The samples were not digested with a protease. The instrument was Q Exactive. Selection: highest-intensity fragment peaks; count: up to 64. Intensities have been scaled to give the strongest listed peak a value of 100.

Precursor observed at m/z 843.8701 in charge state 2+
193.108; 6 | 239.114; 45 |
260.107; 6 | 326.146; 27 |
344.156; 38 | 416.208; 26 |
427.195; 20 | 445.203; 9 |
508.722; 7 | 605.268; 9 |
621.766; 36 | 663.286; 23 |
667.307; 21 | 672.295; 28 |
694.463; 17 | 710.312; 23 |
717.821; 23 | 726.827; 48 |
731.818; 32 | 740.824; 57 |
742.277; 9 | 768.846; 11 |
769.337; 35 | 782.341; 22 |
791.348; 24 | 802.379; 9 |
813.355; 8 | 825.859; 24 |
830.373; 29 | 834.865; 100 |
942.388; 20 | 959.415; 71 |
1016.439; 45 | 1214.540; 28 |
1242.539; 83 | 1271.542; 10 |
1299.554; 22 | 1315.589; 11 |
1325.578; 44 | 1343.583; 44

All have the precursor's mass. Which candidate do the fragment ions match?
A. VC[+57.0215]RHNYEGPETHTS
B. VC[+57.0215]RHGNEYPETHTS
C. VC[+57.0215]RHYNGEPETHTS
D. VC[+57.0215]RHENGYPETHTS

Option A.

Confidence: very high, 99%
Assigned peaks:
239.114: TH internal
260.107: b2
326.146: y3-H2O
344.156: y3
416.208: b3
427.195: y4-H2O
445.203: y4
508.722: b8^2
621.766: b10^2
663.286: b11-H2O^2
667.307: b5
672.295: b11^2
710.312: y7-H2O
731.818: b12-H2O^2
740.824: b12^2
782.341: b13-H2O^2
791.348: b13^2
802.379: a6
813.355: b6-NH3
830.373: b6
834.865: precursor-H2O^2
942.388: b7-NH3
959.415: b7
1016.439: b8
1214.540: a10
1242.539: b10
1271.542: y11
1315.589: a11
1325.578: b11-H2O
1343.583: b11